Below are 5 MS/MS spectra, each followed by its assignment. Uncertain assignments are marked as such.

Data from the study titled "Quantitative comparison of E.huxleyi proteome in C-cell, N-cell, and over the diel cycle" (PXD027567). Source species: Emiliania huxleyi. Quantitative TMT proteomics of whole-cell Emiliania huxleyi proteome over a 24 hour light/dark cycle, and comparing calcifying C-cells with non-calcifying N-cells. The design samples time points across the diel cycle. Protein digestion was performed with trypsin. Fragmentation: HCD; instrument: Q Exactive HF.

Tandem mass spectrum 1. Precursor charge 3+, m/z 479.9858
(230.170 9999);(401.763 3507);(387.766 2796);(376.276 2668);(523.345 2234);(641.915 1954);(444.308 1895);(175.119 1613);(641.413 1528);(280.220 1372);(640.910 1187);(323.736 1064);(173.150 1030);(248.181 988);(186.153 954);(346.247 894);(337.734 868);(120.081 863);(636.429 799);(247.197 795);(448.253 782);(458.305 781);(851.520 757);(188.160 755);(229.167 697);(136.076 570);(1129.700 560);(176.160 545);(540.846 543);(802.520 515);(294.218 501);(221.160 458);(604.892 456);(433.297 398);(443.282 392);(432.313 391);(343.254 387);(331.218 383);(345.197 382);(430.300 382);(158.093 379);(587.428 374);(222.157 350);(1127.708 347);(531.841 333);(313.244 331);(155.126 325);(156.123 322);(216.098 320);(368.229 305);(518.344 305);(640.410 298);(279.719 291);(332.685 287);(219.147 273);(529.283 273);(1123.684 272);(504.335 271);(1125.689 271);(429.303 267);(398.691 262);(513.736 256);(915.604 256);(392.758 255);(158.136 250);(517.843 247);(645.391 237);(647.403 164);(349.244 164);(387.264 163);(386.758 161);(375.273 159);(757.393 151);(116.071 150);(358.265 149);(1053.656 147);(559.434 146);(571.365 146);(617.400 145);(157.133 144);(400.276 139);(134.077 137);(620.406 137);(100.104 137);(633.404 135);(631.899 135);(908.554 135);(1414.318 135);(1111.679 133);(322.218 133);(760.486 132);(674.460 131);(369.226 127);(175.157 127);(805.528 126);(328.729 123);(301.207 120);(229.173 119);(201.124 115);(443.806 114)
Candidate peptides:
  [TMT6plex]-K[TMT6plex]SIAGFK[TMT6plex] | more likely than not, 65%
Explained peaks: [(376.276, "y1"), (523.345, "y2"), (851.520, "y6"), (587.428, "b1"), (294.218, "b1(2+)"), (674.460, "b2"), (337.734, "b2(2+)"), (915.604, "b5"), (458.305, "b5(2+)"), (531.841, "b6(2+)"), (358.265, "y1-H2O"), (328.729, "b2-H2O(2+)"), (559.434, "a1"), (120.081, "F immonium"), (230.170, "intact tag")]

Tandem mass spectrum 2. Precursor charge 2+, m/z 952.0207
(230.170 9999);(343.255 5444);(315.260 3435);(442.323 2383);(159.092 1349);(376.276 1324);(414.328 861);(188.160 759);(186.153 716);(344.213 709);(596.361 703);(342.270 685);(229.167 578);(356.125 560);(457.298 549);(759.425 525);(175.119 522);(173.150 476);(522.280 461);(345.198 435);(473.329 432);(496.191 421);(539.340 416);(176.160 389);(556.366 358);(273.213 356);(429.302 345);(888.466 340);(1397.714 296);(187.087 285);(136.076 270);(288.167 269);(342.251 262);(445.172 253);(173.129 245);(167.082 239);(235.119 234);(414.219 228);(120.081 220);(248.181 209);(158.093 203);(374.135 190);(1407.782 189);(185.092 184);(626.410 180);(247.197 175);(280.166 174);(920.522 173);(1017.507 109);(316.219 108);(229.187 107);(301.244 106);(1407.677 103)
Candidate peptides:
  [TMT6plex]-IVPSLM[Oxidation]EEYGYK[TMT6plex] | almost certain, 99%
Mass error: +2.8 ppm; Intensity explained: 65%; Backbone bonds with an ion: 9 of 11; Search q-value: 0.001
Explained peaks: [(376.276, "y1"), (539.340, "y2"), (596.361, "y3"), (759.425, "y4"), (888.466, "y5"), (1017.507, "y6"), (343.255, "b1"), (442.323, "b2"), (626.410, "b4"), (1397.714, "y10-CH4SO"), (315.260, "a1"), (414.328, "a2"), (136.076, "Y immonium"), (230.170, "intact tag")]

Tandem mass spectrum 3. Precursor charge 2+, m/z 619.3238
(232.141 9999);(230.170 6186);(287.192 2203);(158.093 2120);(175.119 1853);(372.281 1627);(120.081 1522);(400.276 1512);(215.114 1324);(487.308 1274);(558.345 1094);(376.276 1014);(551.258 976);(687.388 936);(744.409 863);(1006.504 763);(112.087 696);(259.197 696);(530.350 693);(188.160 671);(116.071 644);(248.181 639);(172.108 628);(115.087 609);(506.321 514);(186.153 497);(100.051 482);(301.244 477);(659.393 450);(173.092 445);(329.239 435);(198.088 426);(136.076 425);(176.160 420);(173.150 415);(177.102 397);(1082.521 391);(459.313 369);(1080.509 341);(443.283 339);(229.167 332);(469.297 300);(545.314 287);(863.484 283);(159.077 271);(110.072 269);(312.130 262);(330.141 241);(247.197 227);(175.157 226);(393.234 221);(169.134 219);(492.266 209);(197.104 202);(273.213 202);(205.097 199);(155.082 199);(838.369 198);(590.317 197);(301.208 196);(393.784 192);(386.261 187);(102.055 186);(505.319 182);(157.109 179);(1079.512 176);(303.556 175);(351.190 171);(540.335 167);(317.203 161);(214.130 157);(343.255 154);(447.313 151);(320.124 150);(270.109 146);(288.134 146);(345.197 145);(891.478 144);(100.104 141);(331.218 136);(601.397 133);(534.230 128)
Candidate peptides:
  [TMT6plex]-GISAEGFDGR | almost certain, 99%
Mass error: +2.3 ppm; Intensity explained: 72%; Backbone bonds with an ion: 9 of 9; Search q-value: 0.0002
Explained peaks: [(175.119, "y1"), (232.141, "y2"), (551.258, "y5"), (838.369, "y8"), (287.192, "b1"), (400.276, "b2"), (487.308, "b3"), (558.345, "b4"), (687.388, "b5"), (744.409, "b6"), (891.478, "b7"), (1006.504, "b8"), (157.109, "y1-H2O"), (158.093, "y1-NH3"), (214.130, "y2-H2O"), (215.114, "y2-NH3"), (330.141, "y3-NH3"), (534.230, "y5-NH3"), (469.297, "b3-H2O"), (540.335, "b4-H2O"), (259.197, "a1"), (372.281, "a2"), (459.313, "a3"), (530.350, "a4"), (659.393, "a5"), (863.484, "a7"), (159.077, "int SA"), (177.102, "int GF-CO"), (205.097, "int GF"), (320.124, "int GFD"), (102.055, "E immonium"), (112.087, "R-NH3 immonium"), (120.081, "F immonium"), (230.170, "intact tag")]

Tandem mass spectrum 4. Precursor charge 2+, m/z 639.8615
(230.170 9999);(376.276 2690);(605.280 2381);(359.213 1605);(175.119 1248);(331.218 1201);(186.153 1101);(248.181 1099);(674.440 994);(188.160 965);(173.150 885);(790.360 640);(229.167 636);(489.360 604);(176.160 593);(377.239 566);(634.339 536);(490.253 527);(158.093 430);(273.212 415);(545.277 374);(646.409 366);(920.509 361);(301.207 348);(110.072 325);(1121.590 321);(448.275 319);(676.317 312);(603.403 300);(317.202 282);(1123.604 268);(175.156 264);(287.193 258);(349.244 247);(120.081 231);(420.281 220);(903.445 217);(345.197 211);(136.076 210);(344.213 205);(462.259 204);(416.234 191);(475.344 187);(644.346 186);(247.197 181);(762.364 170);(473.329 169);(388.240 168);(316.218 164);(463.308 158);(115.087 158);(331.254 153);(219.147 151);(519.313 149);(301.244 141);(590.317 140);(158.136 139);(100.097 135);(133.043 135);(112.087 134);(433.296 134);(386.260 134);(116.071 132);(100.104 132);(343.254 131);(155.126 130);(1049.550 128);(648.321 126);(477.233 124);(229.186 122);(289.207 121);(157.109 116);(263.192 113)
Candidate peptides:
  [TMT6plex]-EMDANLK[TMT6plex] | almost certain, 99%
Mass error: +2.3 ppm; Intensity explained: 56%; Backbone bonds with an ion: 6 of 6; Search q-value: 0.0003
Explained peaks: [(376.276, "y1"), (489.360, "y2"), (603.403, "y3"), (674.440, "y4"), (920.509, "y6"), (359.213, "b1"), (490.253, "b2"), (605.280, "b3"), (676.317, "b4"), (790.360, "b5"), (903.445, "b6"), (331.218, "a1"), (462.259, "a2"), (648.321, "a4"), (762.364, "a5"), (230.170, "intact tag")]

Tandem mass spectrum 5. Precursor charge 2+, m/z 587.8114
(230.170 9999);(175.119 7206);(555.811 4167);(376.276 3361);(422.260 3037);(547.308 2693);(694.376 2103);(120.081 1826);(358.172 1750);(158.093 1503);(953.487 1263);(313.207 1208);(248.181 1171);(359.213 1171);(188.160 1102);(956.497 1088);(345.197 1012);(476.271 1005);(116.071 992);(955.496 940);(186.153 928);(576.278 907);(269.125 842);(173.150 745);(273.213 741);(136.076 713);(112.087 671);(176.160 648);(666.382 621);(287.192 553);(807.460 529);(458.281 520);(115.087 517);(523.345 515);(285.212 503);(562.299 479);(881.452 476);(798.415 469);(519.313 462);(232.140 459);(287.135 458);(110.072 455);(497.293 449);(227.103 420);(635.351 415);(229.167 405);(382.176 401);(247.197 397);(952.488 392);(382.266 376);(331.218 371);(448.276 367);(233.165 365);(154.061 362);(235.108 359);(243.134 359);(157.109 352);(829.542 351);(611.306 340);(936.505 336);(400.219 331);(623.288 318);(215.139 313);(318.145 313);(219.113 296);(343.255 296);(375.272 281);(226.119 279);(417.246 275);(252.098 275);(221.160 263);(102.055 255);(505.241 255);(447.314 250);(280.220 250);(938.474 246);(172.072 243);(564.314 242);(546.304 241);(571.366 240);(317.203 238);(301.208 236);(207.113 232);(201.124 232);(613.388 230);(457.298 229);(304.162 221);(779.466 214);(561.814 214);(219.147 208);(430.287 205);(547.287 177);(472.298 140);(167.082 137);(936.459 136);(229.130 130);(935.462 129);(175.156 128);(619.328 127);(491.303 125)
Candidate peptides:
  [TMT6plex]-M[Oxidation]YAFLER | almost certain, 99%
Mass error: +2.3 ppm; Intensity explained: 47%; Backbone bonds with an ion: 6 of 6; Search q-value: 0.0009
Explained peaks: [(175.119, "y1"), (304.162, "y2"), (417.246, "y3"), (564.314, "y4"), (635.351, "y5"), (798.415, "y6"), (611.306, "b3"), (157.109, "y1-H2O"), (158.093, "y1-NH3"), (287.135, "y2-NH3"), (400.219, "y3-NH3"), (546.304, "y4-H2O"), (547.287, "y4-NH3"), (476.271, "b2-CH4SO"), (547.308, "b3-CH4SO"), (694.376, "b4-CH4SO"), (807.460, "b5-CH4SO"), (936.505, "b6-CH4SO"), (555.811, "precursor-CH4SO(2+)"), (102.055, "E immonium"), (112.087, "R-NH3 immonium"), (120.081, "F immonium"), (136.076, "Y immonium"), (230.170, "intact tag")]